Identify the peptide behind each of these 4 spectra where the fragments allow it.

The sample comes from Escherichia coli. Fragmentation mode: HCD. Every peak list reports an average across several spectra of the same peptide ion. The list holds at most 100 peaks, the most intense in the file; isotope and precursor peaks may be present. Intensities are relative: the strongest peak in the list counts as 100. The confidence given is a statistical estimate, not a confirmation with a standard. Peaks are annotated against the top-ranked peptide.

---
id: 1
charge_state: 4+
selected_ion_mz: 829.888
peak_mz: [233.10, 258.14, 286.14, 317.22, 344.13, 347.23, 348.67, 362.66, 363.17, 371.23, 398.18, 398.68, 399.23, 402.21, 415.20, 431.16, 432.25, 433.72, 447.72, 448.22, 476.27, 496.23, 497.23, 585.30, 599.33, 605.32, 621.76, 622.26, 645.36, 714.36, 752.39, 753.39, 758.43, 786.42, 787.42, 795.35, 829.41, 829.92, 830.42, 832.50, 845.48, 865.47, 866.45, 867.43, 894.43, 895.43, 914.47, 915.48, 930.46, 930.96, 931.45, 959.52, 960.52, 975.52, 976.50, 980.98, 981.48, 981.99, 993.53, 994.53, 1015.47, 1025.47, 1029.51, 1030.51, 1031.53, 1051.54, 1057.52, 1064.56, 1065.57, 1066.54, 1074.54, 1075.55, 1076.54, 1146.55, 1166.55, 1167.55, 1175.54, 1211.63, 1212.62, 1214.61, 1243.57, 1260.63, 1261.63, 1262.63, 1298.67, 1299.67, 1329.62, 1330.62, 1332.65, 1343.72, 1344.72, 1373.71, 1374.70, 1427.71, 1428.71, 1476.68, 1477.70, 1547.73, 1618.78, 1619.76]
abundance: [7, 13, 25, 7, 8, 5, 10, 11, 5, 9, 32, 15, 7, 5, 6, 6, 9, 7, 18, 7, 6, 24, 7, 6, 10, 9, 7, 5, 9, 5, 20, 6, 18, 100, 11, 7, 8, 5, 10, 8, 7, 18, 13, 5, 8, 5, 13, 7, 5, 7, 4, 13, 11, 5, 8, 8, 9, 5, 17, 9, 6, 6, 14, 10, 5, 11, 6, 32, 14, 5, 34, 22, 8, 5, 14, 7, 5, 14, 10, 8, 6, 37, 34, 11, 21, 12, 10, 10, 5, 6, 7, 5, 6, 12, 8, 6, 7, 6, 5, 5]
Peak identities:
* 1477.70 = y12
* 930.96 = y17^2
* 1066.54 = y20^2
* 1146.55 = y21^2
* 496.23 = b4
* 362.66 = b6^2
* 795.35 = b7
* 398.18 = b7^2
* 894.43 = b8
* 447.72 = b8^2
* 1025.47 = b9
* 621.76 = b11^2
* 1029.51 = y19-NH3^2
* 1057.52 = y20-H2O^2
* 363.17 = b6^2 isotope
* 398.68 = b7^2 isotope
* 448.22 = b8^2 isotope
* 497.23 = b4 isotope
* 622.26 = b11^2 isotope
* 895.43 = b8 isotope
* 931.45 = y17^2 isotope
Best hit: RDSHPMAVMC(cam)GITGALAAFYHDSLDVN(deam)NPR
Match probability: 0.45
Close rivals: RDSHPMAVMC(cam)GITGALAAFYHDSLDVNN(deam)PR - 0.25; R(cit)DSHPMAVMC(cam)GITGALAAFYHDSLDVNNPR - 0.20
Too few site-determining ions to place the modification firmly.
Source protein: Citrate synthase (gltA, P0ABH7)
Location: 127-156
Organism: Escherichia coli

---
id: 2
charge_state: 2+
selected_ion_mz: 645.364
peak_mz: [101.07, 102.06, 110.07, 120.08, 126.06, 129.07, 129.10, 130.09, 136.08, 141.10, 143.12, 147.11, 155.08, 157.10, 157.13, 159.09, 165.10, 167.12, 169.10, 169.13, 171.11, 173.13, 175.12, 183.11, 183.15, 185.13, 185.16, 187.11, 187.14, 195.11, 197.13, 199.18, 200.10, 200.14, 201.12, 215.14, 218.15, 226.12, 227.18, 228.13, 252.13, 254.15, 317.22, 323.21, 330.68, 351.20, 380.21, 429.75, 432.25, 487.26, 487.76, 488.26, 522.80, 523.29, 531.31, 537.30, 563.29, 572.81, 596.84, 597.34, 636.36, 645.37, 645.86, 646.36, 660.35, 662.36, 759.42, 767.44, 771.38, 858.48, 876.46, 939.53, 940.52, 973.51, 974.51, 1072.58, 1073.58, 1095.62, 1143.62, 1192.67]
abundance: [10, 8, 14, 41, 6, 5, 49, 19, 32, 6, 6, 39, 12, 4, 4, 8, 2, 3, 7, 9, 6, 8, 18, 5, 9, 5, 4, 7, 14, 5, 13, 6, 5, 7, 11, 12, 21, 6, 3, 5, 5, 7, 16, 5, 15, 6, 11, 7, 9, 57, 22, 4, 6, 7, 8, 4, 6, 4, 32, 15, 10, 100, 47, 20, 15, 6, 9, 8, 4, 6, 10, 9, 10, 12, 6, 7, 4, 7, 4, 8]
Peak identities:
* 147.11 = y1
* 218.15 = y2
* 317.22 = y3
* 432.25 = y4
* 531.31 = y5
* 767.44 = y7
* 939.53 = y9
* 1095.62 = y11
* 1192.67 = y12
* 596.84 = y12^2
* 195.11 = b2
* 252.13 = b3
* 351.20 = b4
* 523.29 = b6
* 660.35 = b7
* 330.68 = b7^2
* 759.42 = b8
* 380.21 = b8^2
* 858.48 = b9
* 429.75 = b9^2
* 973.51 = b10
* 487.26 = b10^2
* 1072.58 = b11
* 1143.62 = b12
* 129.10 = y1-H2O
* 130.09 = y1-NH3
* 200.14 = y2-H2O
* 201.12 = y2-NH3
* 167.12 = a2
* 323.21 = a4
* 636.36 = p-H2O^2
* 645.37 = p^2
* 143.12 = internal-VA-CO
* 155.08 = internal-PG
* 157.10 = internal-GV
* 171.11 = internal-VA
* 254.15 = internal-PGV
* 563.29 = internal-PGVTAH
* 110.07 = immonium H
* 487.76 = b10^2 isotope
* 488.26 = b10^2 2nd isotope
* 597.34 = y12^2 isotope
* 645.86 = p^2 isotope
* 646.36 = p^2 2nd isotope
* 940.52 = y9 isotope
* 974.51 = b10 isotope
* 1073.58 = b11 isotope
Best hit: PPGVTAHVVDVAK
Match probability: 0.99
Close rivals: none found
PTMs: none
Monoisotopic mass: 1288.7139 Da
Bond coverage: 11 of 12
Source protein: PTS system mannose-specific EIIAB component (manX, P69797)
Location: 213-225
Organism: Escherichia coli
Order not shown by the fragments: T5-A6

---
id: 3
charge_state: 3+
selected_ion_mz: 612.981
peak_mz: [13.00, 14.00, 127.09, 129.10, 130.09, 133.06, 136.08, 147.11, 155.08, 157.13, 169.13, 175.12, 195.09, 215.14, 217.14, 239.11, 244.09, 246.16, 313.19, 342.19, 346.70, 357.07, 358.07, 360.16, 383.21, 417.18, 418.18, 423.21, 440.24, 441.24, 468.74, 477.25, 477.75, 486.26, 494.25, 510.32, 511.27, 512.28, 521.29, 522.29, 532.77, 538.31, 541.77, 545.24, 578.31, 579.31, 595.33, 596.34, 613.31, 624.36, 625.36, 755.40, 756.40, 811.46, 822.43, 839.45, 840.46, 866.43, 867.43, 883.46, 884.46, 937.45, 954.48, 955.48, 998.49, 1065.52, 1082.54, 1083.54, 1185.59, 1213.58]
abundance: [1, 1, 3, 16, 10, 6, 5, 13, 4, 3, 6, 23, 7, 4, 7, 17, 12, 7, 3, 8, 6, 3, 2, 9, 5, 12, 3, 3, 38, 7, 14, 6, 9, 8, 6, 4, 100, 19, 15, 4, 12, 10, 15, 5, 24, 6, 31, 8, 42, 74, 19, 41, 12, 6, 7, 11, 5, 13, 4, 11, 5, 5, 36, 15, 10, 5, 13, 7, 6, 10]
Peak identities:
* 175.12 = y1
* 246.16 = y2
* 383.21 = y3
* 440.24 = y4
* 511.27 = y5
* 624.36 = y6
* 755.40 = y7
* 883.46 = y8
* 998.49 = y9
* 342.19 = b3
* 538.31 = b5
* 595.33 = b6
* 346.70 = b7^2
* 839.45 = b8
* 954.48 = b9
* 477.75 = b9^2
* 1082.54 = b10
* 541.77 = b10^2
* 1213.58 = b11
* 423.21 = y4-NH3
* 494.25 = y5-NH3
* 866.43 = y8-NH3
* 521.29 = b5-NH3
* 578.31 = b6-NH3
* 822.43 = b8-NH3
* 937.45 = b9-NH3
* 468.74 = b9-H2O^2
* 1065.52 = b10-NH3
* 532.77 = b10-H2O^2
* 510.32 = a5
* 811.46 = a8
* 1185.59 = a11
* 127.09 = internal-GP-CO
* 155.08 = internal-GP
* 195.09 = internal-GH
* 244.09 = internal-DQ
* 360.16 = internal-PFD
* 417.18 = internal-GPFD
* 418.18 = internal-GPFD isotope
* 441.24 = y4 isotope
* 512.28 = y5 isotope
* 522.29 = b5-NH3 isotope
* 579.31 = b6-NH3 isotope
* 596.34 = b6 isotope
* 625.36 = y6 isotope
* 756.40 = y7 isotope
* 840.46 = b8 isotope
* 867.43 = y8-NH3 isotope
* 884.46 = y8 isotope
* 955.48 = b9 isotope
* 1083.54 = b10 isotope
Best hit: QGRPVGPFDQMIAGHAR
Match probability: 0.99
Close rivals: none found
PTMs: none
Monoisotopic mass: 1835.9213 Da
Bond coverage: 13 of 16
Order not shown by the fragments: Q1-R3, P4-V5

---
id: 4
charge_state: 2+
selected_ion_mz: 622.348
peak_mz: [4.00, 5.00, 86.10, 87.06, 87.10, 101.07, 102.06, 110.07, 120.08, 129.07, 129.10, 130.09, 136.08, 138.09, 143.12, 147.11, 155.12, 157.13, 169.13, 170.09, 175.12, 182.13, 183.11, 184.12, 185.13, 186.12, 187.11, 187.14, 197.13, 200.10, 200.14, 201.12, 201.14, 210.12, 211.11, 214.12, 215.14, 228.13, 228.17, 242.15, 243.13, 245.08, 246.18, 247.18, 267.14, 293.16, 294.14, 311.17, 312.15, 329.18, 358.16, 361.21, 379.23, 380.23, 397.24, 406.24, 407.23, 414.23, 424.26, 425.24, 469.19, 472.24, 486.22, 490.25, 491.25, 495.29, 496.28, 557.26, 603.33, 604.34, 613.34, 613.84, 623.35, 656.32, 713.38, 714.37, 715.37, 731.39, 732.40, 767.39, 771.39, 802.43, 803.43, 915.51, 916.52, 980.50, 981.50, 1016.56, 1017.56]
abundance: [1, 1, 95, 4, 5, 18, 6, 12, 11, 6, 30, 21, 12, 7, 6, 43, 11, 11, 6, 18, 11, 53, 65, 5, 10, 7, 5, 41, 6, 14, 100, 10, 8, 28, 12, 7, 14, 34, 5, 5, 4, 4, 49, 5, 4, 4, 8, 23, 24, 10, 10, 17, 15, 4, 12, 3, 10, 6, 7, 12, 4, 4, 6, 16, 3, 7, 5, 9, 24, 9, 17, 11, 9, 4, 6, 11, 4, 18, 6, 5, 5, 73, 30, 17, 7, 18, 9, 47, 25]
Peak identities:
* 147.11 = y1
* 246.18 = y2
* 361.21 = y3
* 490.25 = y4
* 603.33 = y5
* 731.39 = y6
* 802.43 = y7
* 915.51 = y8
* 1016.56 = y9
* 228.13 = b2
* 329.18 = b3
* 129.10 = y1-H2O
* 130.09 = y1-NH3
* 228.17 = y2-H2O
* 472.24 = y4-H2O
* 713.38 = y6-H2O
* 714.37 = y6-NH3
* 210.12 = b2-H2O
* 211.11 = b2-NH3
* 311.17 = b3-H2O
* 312.15 = b3-NH3
* 424.26 = b4-H2O
* 425.24 = b4-NH3
* 495.29 = b5-H2O
* 496.28 = b5-NH3
* 980.50 = b9-H2O
* 101.07 = a1
* 200.14 = a2
* 613.34 = p-H2O^2
* 157.13 = internal-IA-CO
* 183.11 = internal-VT-H2O
* 185.13 = internal-IA
* 187.14 = internal-TI-CO
* 197.13 = internal-TI-H2O
* 200.10 = internal-AQ
* 201.12 = internal-VT
* 215.14 = internal-TI
* 242.15 = internal-QL
* 243.13 = internal-LE
* 245.08 = internal-ED
* 358.16 = internal-LED
* 414.23 = internal-TIAQ
* 486.22 = internal-QLED
* 86.10 = immonium L/I
* 102.06 = immonium E
* 87.10 = immonium L/I isotope
* 184.12 = internal-VT-H2O isotope
* 201.14 = a2 isotope
* 247.18 = y2 isotope
* 491.25 = y4 isotope
* 604.34 = y5 isotope
* 613.84 = p-H2O^2 isotope
* 715.37 = y6-NH3 isotope
* 732.40 = y6 isotope
* 803.43 = y7 isotope
* 916.52 = y8 isotope
* 981.50 = b9-H2O isotope
* 1017.56 = y9 isotope
Best hit: QVTIAQLEDVK
Match probability: 0.99
Close rivals: none found
PTMs: none
Monoisotopic mass: 1242.6820 Da
Bond coverage: 9 of 10
Source protein: High-affinity zinc uptake system protein ZnuA (znuA, P39172)
Location: 101-111
Organism: Escherichia coli
Order not shown by the fragments: Q1-V2